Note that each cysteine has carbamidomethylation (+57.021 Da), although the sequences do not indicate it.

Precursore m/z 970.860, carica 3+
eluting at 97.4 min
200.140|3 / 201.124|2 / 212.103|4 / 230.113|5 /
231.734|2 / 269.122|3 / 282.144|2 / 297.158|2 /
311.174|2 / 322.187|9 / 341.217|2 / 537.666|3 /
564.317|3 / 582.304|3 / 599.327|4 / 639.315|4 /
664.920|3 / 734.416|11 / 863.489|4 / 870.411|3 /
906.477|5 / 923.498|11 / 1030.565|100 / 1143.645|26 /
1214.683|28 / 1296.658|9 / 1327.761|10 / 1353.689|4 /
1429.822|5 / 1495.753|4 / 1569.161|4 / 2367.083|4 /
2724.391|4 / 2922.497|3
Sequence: QTVNRGPGLGSTQGQTIALPAQGLIEFR isolated at M+1 90%
Chemical formula: C126H209N39O40
Cleavages seen: 12 of 27
Source protein: Transcriptional activator protein Pur-alpha (PURA, Q00577)
Organism: Homo sapiens
Stretches of unproven order: Q1-T2, V3-R5, G6-L9, G10-Q13, Q15-T16, P20-Q22, G23-L24, I25-E26, F27-R28
Fragment ions: 1030.565 y9 | 1214.683 y11 | 1143.645 y10 | 923.498 b9 | 734.416 y6 | 1327.761 y12 | 322.187 y2 | 1296.658 b13 | 230.113 b2 | 906.477 b9-NH3 | 599.327 b5 | 212.103 b2-H2O | 639.315 b6-NH3 | 1353.689 b14 | 564.317 y4 | 582.304 b5-NH3 | 311.174 b3-H2O | 201.124 TV internal

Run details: Material from Homo sapiens was analysed. Protein cleavage by trypsin. Ions fragmented via HCD.